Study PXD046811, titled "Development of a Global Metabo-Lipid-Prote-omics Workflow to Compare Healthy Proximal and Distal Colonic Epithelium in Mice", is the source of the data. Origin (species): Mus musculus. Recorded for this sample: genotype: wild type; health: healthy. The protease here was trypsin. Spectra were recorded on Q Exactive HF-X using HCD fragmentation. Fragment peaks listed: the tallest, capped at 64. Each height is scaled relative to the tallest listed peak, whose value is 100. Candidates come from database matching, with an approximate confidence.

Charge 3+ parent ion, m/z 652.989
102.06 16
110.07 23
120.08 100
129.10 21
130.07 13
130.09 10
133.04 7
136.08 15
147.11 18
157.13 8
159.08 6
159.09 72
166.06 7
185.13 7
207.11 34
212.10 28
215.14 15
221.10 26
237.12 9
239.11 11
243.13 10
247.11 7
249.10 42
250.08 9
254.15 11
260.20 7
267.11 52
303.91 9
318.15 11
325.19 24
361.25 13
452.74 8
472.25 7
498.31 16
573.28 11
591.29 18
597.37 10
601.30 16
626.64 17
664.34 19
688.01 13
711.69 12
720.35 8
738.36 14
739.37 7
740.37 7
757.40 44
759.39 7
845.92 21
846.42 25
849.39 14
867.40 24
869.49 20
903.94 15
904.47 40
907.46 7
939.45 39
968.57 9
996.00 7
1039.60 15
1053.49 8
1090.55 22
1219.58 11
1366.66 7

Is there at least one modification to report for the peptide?
Yes, record carbamidomethylation on C10.

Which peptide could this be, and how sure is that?
EHPNLFEWFC[Carbamidomethyl]VHTLK (near certain, 99%)

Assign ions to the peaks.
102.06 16 a1
110.07 23 immonium H
120.08 100 immonium F
129.10 21 y1-H2O
130.07 13 ?
130.09 10 y1-NH3
133.04 7 immonium C(cam)
136.08 15 ?
147.11 18 y1
157.13 8 ?
159.08 6 ?
159.09 72 immonium W
166.06 7 ?
185.13 7 ?
207.11 34 ?
212.10 28 internal PN
215.14 15 internal TL
221.10 26 ?
237.12 9 ?
239.11 11 a2
243.13 10 ?
247.11 7 ?
249.10 42 b2-H2O
250.08 9 ?
254.15 11 ?
260.20 7 y2
267.11 52 b2
303.91 9 ?
318.15 11 ?
325.19 24 internal PNL
361.25 13 y3
452.74 8 y7^2+
472.25 7 internal PNLF
498.31 16 y4
573.28 11 b5-H2O
591.29 18 b5
597.37 10 y5
601.30 16 y9-H2O^2+
626.64 17 ?
664.34 19 ?
688.01 13 ?
711.69 12 ?
720.35 8 b6-H2O
738.36 14 b6
739.37 7 ?
740.37 7 y11^2+
757.40 44 y6
759.39 7 ?
845.92 21 y13^2+
846.42 25 y13^2+ 13C
849.39 14 b13^2+
867.40 24 b7
869.49 20 ?
903.94 15 ?
904.47 40 y7
907.46 7 ?
939.45 39 ?
968.57 9 ?
996.00 7 ?
1039.60 15 ?
1053.49 8 b8
1090.55 22 y8
1219.58 11 y9
1366.66 7 y10

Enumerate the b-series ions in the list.
b2, b5, b6, b7, b8 and b13.